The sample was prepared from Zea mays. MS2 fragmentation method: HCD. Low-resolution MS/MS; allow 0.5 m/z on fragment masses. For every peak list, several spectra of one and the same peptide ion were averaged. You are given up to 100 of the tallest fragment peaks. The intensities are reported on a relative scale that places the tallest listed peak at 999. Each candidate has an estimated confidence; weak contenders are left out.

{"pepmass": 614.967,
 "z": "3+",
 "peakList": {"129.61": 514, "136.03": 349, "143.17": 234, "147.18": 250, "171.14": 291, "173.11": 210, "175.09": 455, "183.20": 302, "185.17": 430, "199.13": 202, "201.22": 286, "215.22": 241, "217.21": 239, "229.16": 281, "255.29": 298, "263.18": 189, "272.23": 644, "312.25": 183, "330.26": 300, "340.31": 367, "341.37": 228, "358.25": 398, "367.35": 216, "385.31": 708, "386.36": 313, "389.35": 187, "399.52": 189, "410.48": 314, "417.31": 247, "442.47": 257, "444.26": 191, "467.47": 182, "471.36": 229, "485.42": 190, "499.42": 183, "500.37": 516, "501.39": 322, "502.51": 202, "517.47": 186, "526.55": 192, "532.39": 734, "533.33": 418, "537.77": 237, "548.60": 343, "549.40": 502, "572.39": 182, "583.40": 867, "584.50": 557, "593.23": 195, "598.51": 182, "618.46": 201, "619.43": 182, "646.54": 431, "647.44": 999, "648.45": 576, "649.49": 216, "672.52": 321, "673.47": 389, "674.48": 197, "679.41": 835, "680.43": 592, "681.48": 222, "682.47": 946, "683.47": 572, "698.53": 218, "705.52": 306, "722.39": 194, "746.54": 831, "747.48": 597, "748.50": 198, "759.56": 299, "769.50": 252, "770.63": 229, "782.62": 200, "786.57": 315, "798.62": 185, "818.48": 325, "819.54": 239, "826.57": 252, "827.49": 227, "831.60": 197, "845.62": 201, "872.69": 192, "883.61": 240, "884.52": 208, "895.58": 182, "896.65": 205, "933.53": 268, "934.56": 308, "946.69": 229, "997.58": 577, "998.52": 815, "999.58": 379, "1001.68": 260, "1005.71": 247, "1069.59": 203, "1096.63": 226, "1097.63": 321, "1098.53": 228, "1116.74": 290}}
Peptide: RFLDM[Oxidation]FGN[Deamidated]VVM[Oxidation]DIPR [0.99]
Formula: C81H127N21O24S2
Calculated monoisotopic mass: 1841.8804 Da
Share of listed intensity explained: 30%
Bond coverage: 11 of 14
From protein: Pyruvate, phosphate dikinase 1, chloroplastic (PPDK1, P11155)
Position in protein: 210-224
Peak annotations: 175.09 y(1) | 272.23 y(2) | 340.31 b(5)++ | 367.35 y(3)-H2O | 385.31 y(3) | 389.35 a(3) | 417.31 b(3) | 442.47 b(7)++ | 500.37 y(4) | 532.39 b(4) | 549.40 b(9)++ | 647.44 y(5) | 672.52 b(11)++ | 679.41 b(5) | 746.54 y(6) | 786.57 b(13)++ | 845.62 y(7) | 998.52 b(8) | 999.58 b(8) isotope | 1097.63 b(9) | 1098.53 b(9) isotope